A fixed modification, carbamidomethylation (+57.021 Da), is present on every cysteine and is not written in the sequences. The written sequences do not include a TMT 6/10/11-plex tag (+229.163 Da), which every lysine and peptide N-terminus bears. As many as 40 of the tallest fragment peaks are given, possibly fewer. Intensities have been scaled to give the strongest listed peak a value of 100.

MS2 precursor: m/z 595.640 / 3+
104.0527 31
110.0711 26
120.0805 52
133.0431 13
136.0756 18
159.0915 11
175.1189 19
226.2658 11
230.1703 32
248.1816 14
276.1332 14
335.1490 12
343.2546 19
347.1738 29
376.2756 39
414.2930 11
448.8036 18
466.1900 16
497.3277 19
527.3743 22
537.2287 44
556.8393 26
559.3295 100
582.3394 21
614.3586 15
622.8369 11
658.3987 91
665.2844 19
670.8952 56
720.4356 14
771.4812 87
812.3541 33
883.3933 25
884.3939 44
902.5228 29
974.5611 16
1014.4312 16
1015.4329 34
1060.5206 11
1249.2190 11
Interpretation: ITDVIMAFQAMCR
Posterior probability: 99%
Alternatives: nothing close
Formula: C74[13C]4H130N19[15N]O21S3; Intensity explained: 60%; From protein: Myosin heavy chain 11 (MYH11, A0ABI7XLU1); Precursor neutral mass: 1783.898 Da
Annotated peaks:
104.0527	M immonium
120.0805	F immonium
133.0431	C(cam) immonium
175.1189	y1+
230.1703	whole tag
276.1332	int(FQ)
335.1490	y2+
343.2546	b1+
347.1738	int(AFQ)
466.1900	y3+
537.2287	y4+
559.3295	b3+
658.3987	b4+
665.2844	y5+
771.4812	b5+
812.3541	y6+
883.3933	y7+
902.5228	b6+
1014.4312	y8+

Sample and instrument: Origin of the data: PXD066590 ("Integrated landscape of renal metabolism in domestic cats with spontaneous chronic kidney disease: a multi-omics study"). The biological material was derived from Felis catus. The sample: material: kidney medulla. enzyme=trypsin. For these measurements the instrument was Orbitrap Fusion Lumos.